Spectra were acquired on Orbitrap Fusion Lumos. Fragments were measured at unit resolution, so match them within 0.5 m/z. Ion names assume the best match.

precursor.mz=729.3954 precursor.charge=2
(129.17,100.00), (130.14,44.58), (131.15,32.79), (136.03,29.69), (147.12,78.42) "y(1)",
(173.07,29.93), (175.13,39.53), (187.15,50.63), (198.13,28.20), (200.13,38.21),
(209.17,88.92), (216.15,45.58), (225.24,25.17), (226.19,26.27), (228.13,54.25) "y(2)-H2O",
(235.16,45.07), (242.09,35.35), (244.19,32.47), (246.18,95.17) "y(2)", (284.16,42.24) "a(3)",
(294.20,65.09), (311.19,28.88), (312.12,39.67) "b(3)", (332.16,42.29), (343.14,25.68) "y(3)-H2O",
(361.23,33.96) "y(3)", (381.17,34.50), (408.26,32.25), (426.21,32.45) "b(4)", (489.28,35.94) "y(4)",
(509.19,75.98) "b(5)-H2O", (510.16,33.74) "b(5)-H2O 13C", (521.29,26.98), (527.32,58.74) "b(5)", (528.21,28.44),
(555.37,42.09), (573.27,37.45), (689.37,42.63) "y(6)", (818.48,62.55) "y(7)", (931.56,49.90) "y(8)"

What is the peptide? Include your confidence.
[Ammonia-loss]-QSINTIESLKDVK - 98%

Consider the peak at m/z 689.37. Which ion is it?
m/z 689.37 is y(6): the last 6 residues (SLKDVK), charge 1+.